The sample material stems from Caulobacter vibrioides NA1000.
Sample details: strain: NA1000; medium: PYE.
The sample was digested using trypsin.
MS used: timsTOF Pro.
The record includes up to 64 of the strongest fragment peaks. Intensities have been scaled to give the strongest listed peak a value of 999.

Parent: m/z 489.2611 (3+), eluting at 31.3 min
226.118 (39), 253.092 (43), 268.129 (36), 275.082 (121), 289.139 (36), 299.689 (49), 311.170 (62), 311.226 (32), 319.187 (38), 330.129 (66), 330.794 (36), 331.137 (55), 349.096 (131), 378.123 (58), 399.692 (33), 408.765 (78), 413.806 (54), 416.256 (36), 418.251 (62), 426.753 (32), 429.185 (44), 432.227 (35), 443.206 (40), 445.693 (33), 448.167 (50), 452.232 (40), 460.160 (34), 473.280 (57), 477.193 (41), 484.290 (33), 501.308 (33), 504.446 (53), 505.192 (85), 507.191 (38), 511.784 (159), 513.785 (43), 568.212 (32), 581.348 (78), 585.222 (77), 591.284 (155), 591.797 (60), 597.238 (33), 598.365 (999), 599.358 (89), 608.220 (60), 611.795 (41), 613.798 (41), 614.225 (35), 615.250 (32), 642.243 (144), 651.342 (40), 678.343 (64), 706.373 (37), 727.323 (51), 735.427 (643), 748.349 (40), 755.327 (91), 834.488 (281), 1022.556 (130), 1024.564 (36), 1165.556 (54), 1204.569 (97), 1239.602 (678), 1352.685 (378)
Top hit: ILGC[Carbamidomethyl]GMVHPNVLR
Posterior probability: 0.99
PTMs: carbamidomethylation on C4
Calculated monoisotopic mass: 1464.7694 Da
Precursor error: -5.4 ppm
Share of listed intensity explained: 60%
Cleavages seen: 8 of 12
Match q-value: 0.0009
Observed mass: 1464.761 Da
Peptide ends: one end was not made by the enzyme
Order taken from the database: G5-M6, N10-R13
Ions assigned: y(4) (501.308); y(5) (598.365); y(5)^2 (299.689); y(6) (735.427); y(7) (834.488); y(9) (1022.556); y(9)^2 (511.784); y(10)^2 (591.797); y(11) (1239.602); y(12) (1352.685); y(4)-NH3 (484.290); y(5)-NH3 (581.348); y(10)-NH3 (1165.556); y(11)-NH3^2 (611.795); int. GC[Carbamidomethyl]G (275.082); int. PNV (311.170); int. C[Carbamidomethyl]GMV (448.167)